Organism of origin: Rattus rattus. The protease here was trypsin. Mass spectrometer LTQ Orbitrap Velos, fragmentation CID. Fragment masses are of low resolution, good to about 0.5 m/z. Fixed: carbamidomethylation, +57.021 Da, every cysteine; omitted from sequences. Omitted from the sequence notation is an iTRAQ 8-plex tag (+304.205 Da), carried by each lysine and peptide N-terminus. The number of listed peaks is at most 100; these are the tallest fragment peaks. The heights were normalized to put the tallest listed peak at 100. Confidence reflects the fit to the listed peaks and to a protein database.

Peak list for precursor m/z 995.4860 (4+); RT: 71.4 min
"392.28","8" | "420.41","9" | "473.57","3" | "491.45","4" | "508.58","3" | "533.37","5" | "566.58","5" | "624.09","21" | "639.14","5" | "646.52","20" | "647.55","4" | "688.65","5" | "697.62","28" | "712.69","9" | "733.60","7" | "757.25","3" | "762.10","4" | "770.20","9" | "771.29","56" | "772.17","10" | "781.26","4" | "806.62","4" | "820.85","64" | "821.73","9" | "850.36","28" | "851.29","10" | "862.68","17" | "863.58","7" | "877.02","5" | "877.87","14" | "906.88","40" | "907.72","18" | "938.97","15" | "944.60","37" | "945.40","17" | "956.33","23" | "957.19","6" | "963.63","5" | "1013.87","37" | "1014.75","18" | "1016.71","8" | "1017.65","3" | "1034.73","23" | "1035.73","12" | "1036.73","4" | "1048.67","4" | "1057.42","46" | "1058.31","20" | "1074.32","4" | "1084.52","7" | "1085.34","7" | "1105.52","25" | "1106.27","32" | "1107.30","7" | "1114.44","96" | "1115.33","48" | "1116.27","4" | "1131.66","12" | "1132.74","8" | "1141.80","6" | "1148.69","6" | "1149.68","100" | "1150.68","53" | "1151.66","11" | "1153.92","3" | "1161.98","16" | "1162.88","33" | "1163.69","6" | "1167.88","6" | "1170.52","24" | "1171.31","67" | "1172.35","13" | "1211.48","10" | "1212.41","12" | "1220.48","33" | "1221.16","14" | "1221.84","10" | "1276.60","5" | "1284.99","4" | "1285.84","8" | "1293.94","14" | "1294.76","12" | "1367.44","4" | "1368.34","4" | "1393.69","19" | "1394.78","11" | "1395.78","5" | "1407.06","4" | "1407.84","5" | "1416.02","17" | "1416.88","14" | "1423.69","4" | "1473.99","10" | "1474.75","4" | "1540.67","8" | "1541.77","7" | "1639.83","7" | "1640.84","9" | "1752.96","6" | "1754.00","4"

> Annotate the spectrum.
392.28 is a1, 420.41 is b1, 533.37 is b2, 624.09 is b9^2+, 639.14 is y10^2+, 646.52 is b3, 647.55 is b3 isotope, 697.62 is b10^2+, 712.69 is y11^2+, 733.60 is b4, 770.20 is y12^2+, 862.68 is b5, 863.58 is b5 isotope, 906.88 is y14^2+, 944.60 is y23^3+, 956.33 is y15^2+, 963.63 is b6, 1013.87 is y16^2+, 1016.71 is b7-18, 1017.65 is b7-18 isotope, 1034.73 is b7, 1035.73 is b7 isotope, 1057.42 is y17^2+, 1114.44 is y18^2+, 1131.66 is b8-18, 1132.74 is b8-18 isotope, 1149.68 is b8, 1150.68 is b8 isotope, 1170.52 is y19^2+, 1212.41 is b19-18^2+, 1220.48 is y20^2+, 1221.16 is b19^2+, 1276.60 is y10, 1293.94 is y21^2+, 1367.44 is y22^2+, 1393.69 is b10, 1394.78 is b10 isotope, 1416.02 is y23^2+, 1423.69 is y11, 1540.67 is b11, 1541.77 is b11 isotope, 1639.83 is b12, 1640.84 is b12 isotope, 1752.96 is b13, 1754.00 is b13 isotope

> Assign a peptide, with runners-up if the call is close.
DLLSETADPFFVLNSDVICDFPFQAM[+15.9949]VQFHR
Reliability: confident

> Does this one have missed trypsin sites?
Count: 0.